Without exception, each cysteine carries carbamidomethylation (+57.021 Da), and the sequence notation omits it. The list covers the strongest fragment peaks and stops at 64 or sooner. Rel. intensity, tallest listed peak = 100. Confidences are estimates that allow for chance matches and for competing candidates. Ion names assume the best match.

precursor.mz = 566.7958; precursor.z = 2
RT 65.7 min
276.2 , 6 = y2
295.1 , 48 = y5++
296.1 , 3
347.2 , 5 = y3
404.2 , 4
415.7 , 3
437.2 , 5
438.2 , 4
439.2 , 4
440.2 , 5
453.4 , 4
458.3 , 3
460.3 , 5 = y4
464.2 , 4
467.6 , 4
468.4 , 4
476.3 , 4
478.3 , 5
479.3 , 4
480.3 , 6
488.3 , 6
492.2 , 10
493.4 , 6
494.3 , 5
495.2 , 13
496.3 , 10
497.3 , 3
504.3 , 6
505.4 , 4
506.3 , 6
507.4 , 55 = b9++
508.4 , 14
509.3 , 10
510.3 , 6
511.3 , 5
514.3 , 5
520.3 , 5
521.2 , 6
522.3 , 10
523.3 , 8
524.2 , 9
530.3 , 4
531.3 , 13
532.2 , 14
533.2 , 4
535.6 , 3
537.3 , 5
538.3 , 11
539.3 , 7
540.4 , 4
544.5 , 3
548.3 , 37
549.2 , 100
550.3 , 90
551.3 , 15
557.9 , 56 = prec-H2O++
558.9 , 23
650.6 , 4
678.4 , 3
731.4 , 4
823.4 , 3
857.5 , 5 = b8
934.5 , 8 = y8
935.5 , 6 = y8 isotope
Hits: {"VVEESELART": 0.60, "DERLLTEEK": 0.05}
Another sequence also explains some of the peaks.

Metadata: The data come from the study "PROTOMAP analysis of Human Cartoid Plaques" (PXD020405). Species of origin: Homo sapiens. Experimental condition: material: carotid atherosclerotic plaque tissue; clinical group: carotid atherosclerosis; method: SDS-PAGE in-gel tryptic digest, label-free LC-MS/MS; fraction: gel band 20. Digestion: trypsin. MS2 fragmentation method: CID. The fragment scans are low resolution (about ±0.5 m/z).